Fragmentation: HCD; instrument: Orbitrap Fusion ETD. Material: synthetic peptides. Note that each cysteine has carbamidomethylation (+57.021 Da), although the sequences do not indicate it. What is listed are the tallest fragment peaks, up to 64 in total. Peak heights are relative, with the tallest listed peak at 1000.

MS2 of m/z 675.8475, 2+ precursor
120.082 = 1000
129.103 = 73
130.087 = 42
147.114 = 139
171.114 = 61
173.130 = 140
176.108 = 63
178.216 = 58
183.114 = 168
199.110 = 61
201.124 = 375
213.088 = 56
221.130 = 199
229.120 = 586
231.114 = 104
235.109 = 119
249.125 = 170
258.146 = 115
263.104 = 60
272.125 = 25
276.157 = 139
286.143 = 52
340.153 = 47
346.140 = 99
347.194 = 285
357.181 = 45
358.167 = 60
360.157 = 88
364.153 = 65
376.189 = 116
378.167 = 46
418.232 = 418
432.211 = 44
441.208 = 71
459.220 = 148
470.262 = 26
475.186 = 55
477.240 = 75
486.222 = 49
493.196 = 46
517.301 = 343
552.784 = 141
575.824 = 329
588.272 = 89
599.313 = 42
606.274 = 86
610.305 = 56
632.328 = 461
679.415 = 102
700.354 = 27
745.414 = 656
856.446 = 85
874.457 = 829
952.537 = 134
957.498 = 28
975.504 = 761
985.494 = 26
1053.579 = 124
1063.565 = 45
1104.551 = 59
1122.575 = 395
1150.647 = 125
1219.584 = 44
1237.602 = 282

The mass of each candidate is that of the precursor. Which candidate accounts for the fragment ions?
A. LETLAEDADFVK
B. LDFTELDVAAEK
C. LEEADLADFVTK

B, which is LDFTELDVAAEK. In terms of matched b and y ions, the counts are 2 for A, 15 for B and 2 for C.

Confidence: 99%
Peak labels: 147.114 -> y1 +K; 276.157 -> y2 +E; 347.194 -> y3 +A; 418.232 -> y4 +A; 517.301 -> y5 +V; 632.328 -> y6 +D; 745.414 -> y7 +L; 874.457 -> y8 +E; 975.504 -> y9 +T; 1122.575 -> y10 +F; 1237.602 -> y11 +D; 229.120 -> b2 +LD; 376.189 -> b3 +F; 477.240 -> b4 +T; 606.274 -> b5 +E; 129.103 -> y1-H2O; 130.087 -> y1-NH3; 258.146 -> y2-H2O; 856.446 -> y8-H2O; 957.498 -> y9-H2O; 552.784 -> y10-H2O²⁺; 1219.584 -> y11-H2O; 610.305 -> y11-H2O²⁺; 588.272 -> b5-H2O; 201.124 -> a2; 171.114 -> int(VA); 221.130 -> int(FT-CO); 231.114 -> int(FT-H2O); 235.109 -> int(DF-CO); 249.125 -> int(FT); 263.104 -> int(DF); 272.125 -> int(AAE); 286.143 -> int(DVA); 340.153 -> int(ELD-H2O); 346.140 -> int(DFT-H2O); 357.181 -> int(DVAA); 358.167 -> int(ELD); 360.157 -> int(FTE-H2O); 364.153 -> int(DFT); 378.167 -> int(FTE); 493.196 -> int(DFTE); 120.082 -> imm F